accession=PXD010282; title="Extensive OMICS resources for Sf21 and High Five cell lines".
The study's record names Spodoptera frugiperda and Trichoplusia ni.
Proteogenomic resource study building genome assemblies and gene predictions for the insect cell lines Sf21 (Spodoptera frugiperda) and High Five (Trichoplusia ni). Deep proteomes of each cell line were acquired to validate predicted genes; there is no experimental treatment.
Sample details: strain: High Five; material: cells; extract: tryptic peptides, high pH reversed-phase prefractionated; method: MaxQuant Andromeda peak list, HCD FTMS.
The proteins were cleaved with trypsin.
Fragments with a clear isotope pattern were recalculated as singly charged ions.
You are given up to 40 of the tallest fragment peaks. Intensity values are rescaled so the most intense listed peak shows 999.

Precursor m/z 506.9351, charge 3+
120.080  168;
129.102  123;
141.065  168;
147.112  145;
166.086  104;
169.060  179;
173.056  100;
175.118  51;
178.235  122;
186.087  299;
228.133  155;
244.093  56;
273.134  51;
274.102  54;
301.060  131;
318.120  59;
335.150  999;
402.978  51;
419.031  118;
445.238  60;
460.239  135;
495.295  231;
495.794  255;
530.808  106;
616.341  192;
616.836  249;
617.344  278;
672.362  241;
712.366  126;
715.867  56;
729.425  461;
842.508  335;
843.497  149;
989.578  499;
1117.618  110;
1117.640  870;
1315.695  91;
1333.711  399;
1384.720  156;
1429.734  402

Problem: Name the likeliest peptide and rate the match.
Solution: ANTDGAFLIRPSEK
Certainty: near certain

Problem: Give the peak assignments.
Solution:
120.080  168 imm F;
129.102  123 y1-H2O;
141.065  168 unassigned;
147.112  145 y1;
166.086  104 unassigned;
169.060  179 b2-NH3;
173.056  100 internal-DG;
175.118  51 unassigned;
178.235  122 unassigned;
186.087  299 b2;
228.133  155 unassigned;
244.093  56 internal-DGA;
273.134  51 unassigned;
274.102  54 internal-TDG;
301.060  131 unassigned;
318.120  59 unassigned;
335.150  999 unassigned;
402.978  51 unassigned;
419.031  118 unassigned;
445.238  60 unassigned;
460.239  135 y4;
495.295  231 y8(2+);
495.794  255 y8(2+)+i;
530.808  106 y9(2+);
616.341  192 y5;
616.836  249 y11(2+);
617.344  278 unassigned;
672.362  241 unassigned;
712.366  126 unassigned;
715.867  56 y13-NH3(2+);
729.425  461 y6;
842.508  335 y7;
843.497  149 unassigned;
989.578  499 y8;
1117.618  110 unassigned;
1117.640  870 y10;
1315.695  91 y12-H2O;
1333.711  399 y12;
1384.720  156 unassigned;
1429.734  402 y13-H2O

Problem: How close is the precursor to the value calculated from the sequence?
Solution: The deviation from the calculated m/z of 506.9352 is -0.2 ppm.

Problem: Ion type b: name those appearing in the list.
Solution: b2.

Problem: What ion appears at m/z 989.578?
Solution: The identity of the m/z 989.578 peak is y8: the last 8 residues (FLIRPSEK), charge 1+.

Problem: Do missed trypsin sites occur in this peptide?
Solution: No.